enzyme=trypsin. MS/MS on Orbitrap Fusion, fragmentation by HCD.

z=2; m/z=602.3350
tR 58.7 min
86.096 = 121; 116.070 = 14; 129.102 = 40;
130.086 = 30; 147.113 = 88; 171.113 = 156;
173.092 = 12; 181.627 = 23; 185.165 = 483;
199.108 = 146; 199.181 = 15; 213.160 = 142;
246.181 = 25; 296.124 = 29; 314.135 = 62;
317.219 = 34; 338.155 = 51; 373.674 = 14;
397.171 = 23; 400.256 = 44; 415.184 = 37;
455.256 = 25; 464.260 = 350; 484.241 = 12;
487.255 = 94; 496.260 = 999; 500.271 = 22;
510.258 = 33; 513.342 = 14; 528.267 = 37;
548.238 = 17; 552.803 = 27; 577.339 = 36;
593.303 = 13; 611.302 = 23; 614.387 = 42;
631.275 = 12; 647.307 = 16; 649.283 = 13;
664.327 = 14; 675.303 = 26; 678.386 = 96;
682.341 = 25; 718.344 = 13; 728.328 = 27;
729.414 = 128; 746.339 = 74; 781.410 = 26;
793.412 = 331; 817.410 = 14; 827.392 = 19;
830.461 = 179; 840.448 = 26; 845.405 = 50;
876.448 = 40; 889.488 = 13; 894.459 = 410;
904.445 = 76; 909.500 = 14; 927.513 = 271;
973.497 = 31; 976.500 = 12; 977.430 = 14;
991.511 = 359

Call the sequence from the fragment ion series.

Precursor: m/z 602.3350; charge: 2+; neutral mass: 1202.655 Da.

y ions read from the C-terminal end; the starting point is water plus a proton (19.018):
y1 147.113: +128.095 = K
y2 246.181: +99.068 = V
y3 317.219: +71.038 = A
y5 577.339: +260.120 = perhaps L/I + M(+15.99), or P + Y (order unknown)
y6 678.386: +101.047 = T
y7 793.412: +115.026 = D
y8 894.459: +101.047 = T
y9 991.511: +97.052 = P
From: last y ion; to: whole peptide (MH+); difference: 212.15 = perhaps L/I + V (order unknown)

Reading, N- to C-terminus: [gap 212.15]PTDT[gap 260.120]AVK (unresolved stretches are given as masses).

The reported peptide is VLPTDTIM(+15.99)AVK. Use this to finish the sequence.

212.15 Da is VL, whose residues add up to 212.152.
260.120 Da is IM(+15.99), whose residues add up to 260.119.
The whole peptide comes to 1202.658 Da, against 1202.655 measured.

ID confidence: confident
Fragment annotation:
- 86.096: imm. L/I
- 129.102: y1-H2O
- 130.086: y1-NH3
- 147.113: y1
- 171.113: int AV
- 185.165: a2
- 199.108: int PT
- 213.160: b2
- 246.181: y2
- 296.124: int PTD-H2O
- 314.135: int PTD
- 317.219: y3
- 400.256: y4-CH4SO
- 415.184: int PTDT
- 464.260: y9-CH4SO++
- 487.255: y9-H2O++
- 496.260: y9++
- 513.342: y5-CH4SO
- 528.267: int PTDTI
- 552.803: y10++
- 577.339: y5
- 614.387: y6-CH4SO
- 675.303: int PTDTIM(+15.99)
- 678.386: y6
- 729.414: y7-CH4SO
- 793.412: y7
- 830.461: y8-CH4SO
- 876.448: y8-H2O
- 894.459: y8
- 927.513: y9-CH4SO
- 973.497: y9-H2O
- 991.511: y9